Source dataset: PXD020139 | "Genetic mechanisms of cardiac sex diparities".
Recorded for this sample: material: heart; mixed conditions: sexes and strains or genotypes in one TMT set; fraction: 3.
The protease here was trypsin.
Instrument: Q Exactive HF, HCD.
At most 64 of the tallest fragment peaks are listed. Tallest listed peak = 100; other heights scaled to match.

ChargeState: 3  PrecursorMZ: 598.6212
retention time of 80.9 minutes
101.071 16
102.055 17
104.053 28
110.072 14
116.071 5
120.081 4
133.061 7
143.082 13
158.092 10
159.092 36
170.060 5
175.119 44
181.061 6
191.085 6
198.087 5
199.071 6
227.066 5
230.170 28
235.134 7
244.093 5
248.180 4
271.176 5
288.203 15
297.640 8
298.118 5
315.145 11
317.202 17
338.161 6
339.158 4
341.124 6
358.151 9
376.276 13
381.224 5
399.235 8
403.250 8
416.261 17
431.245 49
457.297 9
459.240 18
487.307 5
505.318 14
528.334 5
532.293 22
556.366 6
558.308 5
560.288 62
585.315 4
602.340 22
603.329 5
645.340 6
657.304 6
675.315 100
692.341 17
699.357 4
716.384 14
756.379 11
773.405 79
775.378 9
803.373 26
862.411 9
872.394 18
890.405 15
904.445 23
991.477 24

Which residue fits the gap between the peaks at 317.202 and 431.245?
Gap 114.043: asparagine (N), residue mass 114.043.

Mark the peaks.
175.119 y1, 288.203 y2, 416.261 y3, 602.340 y4, 716.384 y5, 773.405 y6, 904.445 y7, 991.477 y8, 317.202 b1, 431.245 b2, 560.288 b3, 675.315 b4, 803.373 b5, 890.405 b6, 158.092 y1-NH3, 271.176 y2-NH3, 399.235 y3-NH3, 585.315 y4-NH3, 699.357 y5-NH3, 756.379 y6-NH3, 657.304 b4-H2O, 872.394 b6-H2O, 403.250 a2, 532.293 a3, 775.378 a5, 862.411 a6, 244.093 internal NE, 315.145 internal WQ, 358.151 internal GNW, 101.071 immonium Q, 102.055 immonium E, 104.053 immonium M, 159.092 immonium W, 230.170 intact tag

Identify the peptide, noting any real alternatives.
[TMT6plex]-SNEDQSMGNWQIR (near certain, 99%)

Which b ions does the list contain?
b1, b2, b3, b4, b5 and b6.

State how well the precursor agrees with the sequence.
The theoretical m/z is 598.6195, which gives an error of +2.9 ppm.

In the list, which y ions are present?
y1, y2, y3, y4, y5, y6, y7 and y8.